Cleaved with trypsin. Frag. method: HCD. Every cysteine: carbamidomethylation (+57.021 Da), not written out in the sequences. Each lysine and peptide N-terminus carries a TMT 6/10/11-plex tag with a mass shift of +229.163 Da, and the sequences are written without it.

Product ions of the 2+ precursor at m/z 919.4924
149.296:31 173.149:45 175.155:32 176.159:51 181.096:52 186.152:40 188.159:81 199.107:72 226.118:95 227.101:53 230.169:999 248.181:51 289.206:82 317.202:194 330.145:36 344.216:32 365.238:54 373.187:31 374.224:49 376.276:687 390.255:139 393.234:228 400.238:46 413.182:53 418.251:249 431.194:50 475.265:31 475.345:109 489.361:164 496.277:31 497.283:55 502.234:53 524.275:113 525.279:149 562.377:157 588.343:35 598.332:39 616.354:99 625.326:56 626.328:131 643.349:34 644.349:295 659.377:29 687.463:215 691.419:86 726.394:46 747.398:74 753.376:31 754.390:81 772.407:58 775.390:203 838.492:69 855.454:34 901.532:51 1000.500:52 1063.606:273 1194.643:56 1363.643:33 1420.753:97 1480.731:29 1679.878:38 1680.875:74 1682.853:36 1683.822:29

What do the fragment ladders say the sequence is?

With m/z 919.4924 and charge 2+, the precursor has a neutral mass of 1836.970 Da.

The y ions, taken from the C-terminus, build up from water plus a proton (19.018):
y1 376.276: +357.258 = K(+229.16)
y2 475.345: +99.069 = V
y3 562.377: +87.032 = S
y4 691.419: +129.042 = E
y5 838.492: +147.073 = F
y7 1063.606: +225.114 = possibly P + Q (order not shown)
y8 1194.643: +131.037 = M
y10 1420.753: +226.110 = possibly E + P (order not shown)
Last y -> MH+ (whole peptide): 417.22 = possibly G + M, or S + T, after taking off the terminal +229.16 (order not shown)

b ladder as read from the N-terminus, with a proton (1.007) as the base:
b1 317.202: +316.195 = S with the terminal +229.16
b2 418.251: +101.049 = T
b4 644.349: +226.098 = possibly E + P (order not shown)
b5 775.390: +131.041 = M
b7 1000.500: +225.110 = possibly P + Q (order not shown)
b(n) 1363.643: +363.143 = a gap, not read here
Last b ion to MH+ minus water: 456.32 = possibly K(+229.16) + V (order not shown)

Sequence with mass gaps: ST<226.098>M<225.110>FESVK.

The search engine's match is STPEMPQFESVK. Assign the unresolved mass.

The gap of 226.098 is PE, calculated 226.095.
The gap of 225.110 is PQ, calculated 225.111.
Calculated mass 1836.970 Da; observed 1836.970 Da.

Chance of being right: 0.99
Fragment annotation: {"230.169": "whole tag", "376.276": "y1", "644.349": "b4", "1063.606": "y7", "418.251": "b2", "775.390": "b5", "317.202": "b1", "562.377": "y3", "390.255": "a2", "475.345": "y2", "616.354": "a4", "1420.753": "y10", "226.118": "internal PQ", "691.419": "y4", "289.206": "a1", "747.398": "a5", "199.107": "internal TP", "838.492": "y5", "1194.643": "y8", "227.101": "internal PE", "502.234": "internal PQFE", "181.096": "internal TP-H2O", "1000.500": "b7", "400.238": "b2-H2O", "1363.643": "b10", "373.187": "internal PQF", "475.265": "y6-NH3^2+"}